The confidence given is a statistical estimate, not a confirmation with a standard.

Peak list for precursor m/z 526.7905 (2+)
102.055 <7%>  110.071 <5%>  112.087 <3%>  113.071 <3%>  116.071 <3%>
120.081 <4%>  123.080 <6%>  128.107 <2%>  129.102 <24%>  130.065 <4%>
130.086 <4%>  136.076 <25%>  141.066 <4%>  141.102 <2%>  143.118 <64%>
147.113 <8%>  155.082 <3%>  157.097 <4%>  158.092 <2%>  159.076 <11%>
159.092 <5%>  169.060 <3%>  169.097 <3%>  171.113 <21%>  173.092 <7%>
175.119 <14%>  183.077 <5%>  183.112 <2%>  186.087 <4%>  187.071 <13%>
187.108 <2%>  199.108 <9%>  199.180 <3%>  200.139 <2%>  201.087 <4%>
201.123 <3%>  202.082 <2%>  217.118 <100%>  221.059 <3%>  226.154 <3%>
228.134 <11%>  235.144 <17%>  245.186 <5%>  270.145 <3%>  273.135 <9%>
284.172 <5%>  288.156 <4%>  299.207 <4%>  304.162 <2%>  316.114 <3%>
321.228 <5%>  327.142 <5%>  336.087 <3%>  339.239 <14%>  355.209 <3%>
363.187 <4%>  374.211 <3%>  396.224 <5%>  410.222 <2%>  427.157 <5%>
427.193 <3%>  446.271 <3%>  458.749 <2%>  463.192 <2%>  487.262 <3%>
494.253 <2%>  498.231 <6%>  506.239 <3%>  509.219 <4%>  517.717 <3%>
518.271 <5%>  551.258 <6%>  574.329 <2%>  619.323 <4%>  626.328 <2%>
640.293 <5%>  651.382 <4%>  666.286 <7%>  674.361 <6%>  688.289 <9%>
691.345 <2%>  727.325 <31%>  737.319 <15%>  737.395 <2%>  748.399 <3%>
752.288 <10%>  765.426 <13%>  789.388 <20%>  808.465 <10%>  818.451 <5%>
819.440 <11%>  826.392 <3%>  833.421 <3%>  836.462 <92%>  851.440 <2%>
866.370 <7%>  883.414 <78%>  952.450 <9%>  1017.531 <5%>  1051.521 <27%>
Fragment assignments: 102.055 is y(1)-H2O; 199.108 is y(2)-H2O; 217.118 is y(2); 226.154 is b(2); 270.145 is y(3)-H2O; 288.156 is y(3); 321.228 is b(3)-H2O; 339.239 is b(3); 374.211 is b(7)-H2O^2; 410.222 is b(8)-NH3^2; 427.193 is internal PNTN; 458.749 is b(9)-NH3^2; 498.231 is internal PNTNA; 518.271 is p-NH3^2; 651.382 is b(6); 748.399 is b(7)-NH3; 765.426 is b(7); 808.465 is a(8); 818.451 is b(8)-H2O; 819.440 is b(8)-NH3; 836.462 is b(8)
Assignment: KPLPNTNAPT
Conf.: 99%
Also possible: none
Mods: none
Formula: C46H77N13O15
Calculated monoisotopic mass: 1051.5662 Da
Precursor error: +0.2 ppm
Precursor neutral mass: 1051.566 Da
Cleavage: one end was not made by the enzyme
Order taken from the database: K1-P2, P4-T6, P9-T10

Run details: The specimen is from Nicotiana benthamiana. Sample conditions: material: leaf nuclear fractions and isolated Cajal bodies; extract: fluorescence-activated sorted nuclei and particles, crosslink reversed; method: label-free, Orbitrap Exploris 480, top20 HCD; pooled peak list. Peptides were generated by digestion with trypsin. Fragments with a clear isotope pattern were recalculated as singly charged ions.